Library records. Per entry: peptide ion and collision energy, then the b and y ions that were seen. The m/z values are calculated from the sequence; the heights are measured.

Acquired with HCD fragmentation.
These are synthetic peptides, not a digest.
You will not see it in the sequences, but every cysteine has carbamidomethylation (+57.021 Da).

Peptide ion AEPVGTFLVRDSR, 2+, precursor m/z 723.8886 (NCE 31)
175.119, 6.0 y1
201.087, 5.0 b2
262.151, 100.0 y2
298.140, 3.0 b3
377.178, 2.0 y3
525.788, 2.0 y9 2+
623.849, 68.0 y11 2+
688.370, 3.0 y12 2+
1050.569, 3.0 y9
1070.599, 1.0 b10
1185.626, 52.0 b11
1272.658, 1.0 b12

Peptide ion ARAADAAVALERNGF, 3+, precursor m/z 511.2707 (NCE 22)
166.086, 10.0 y1
223.108, 5.0 y2
278.646, 3.0 b6 2+
314.164, 20.0 b7 2+
337.151, 2.0 y3
363.698, 48.0 b8 2+
368.193, 18.0 y6 2+
399.217, 36.0 b9 2+
403.711, 19.0 y7 2+
453.246, 11.0 y8 2+
455.759, 5.0 b10 2+
485.247, 3.0 b5
493.252, 13.0 y4
556.284, 13.0 b6
598.331, 10.0 b12 2+
622.294, 54.0 y5
627.321, 100.0 b7
655.352, 9.0 b13 2+
683.863, 15.0 b14 2+
726.389, 39.0 b8
735.378, 47.0 y6
797.426, 25.0 b9
806.416, 46.0 y7
905.484, 5.0 y8

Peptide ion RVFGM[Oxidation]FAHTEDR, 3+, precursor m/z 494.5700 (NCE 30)
175.119, 43.6 y1
290.146, 28.2 y2
304.155, 20.5 b5 2+
329.151, 56.4 y5 2+
364.670, 10.3 y6 2+
403.245, 2.6 b3
419.188, 20.5 y3
438.204, 5.1 y7 2+
460.267, 30.8 b4
481.737, 12.8 b8 2+
520.236, 100.0 y4
532.261, 5.1 b9 2+
596.782, 5.1 b10 2+
607.302, 51.3 b5
613.767, 7.7 y10 2+
654.296, 12.8 b11 2+
657.295, 89.7 y5
728.332, 20.5 y6
754.370, 25.6 b6
825.408, 25.6 b7
875.401, 5.1 y7

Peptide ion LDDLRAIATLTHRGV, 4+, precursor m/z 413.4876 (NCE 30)
118.086, 13.0 y1
229.118, 6.0 b2
234.638, 15.0 y4 2+
285.161, 24.0 y5 2+
331.209, 10.0 y3
341.703, 13.0 y6 2+
342.687, 4.0 b6 2+
392.227, 11.0 y7 2+
436.602, 18.0 y12 3+
468.268, 53.0 y4
474.944, 13.0 y13 3+
513.286, 28.0 y14 3+
569.315, 100.0 y5
682.399, 26.0 y6
684.367, 21.0 b6
783.447, 15.0 y7
854.484, 7.0 y8
969.536, 7.0 b9

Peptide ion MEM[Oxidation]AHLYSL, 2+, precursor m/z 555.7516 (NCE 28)
110.071, 3.0 imm H
132.102, 54.0 y1
219.134, 100.0 y2
261.090, 35.0 b2
308.615, 7.0 b5 2+
365.157, 18.0 b6 2+
382.197, 8.0 y3
408.126, 7.0 b3
446.688, 10.0 b7 2+
479.163, 3.0 b4
490.204, 15.0 b8 2+
616.222, 43.0 b5
703.377, 12.0 y6
729.306, 70.0 b6
850.413, 45.0 y7
892.369, 54.0 b7
979.455, 52.0 y8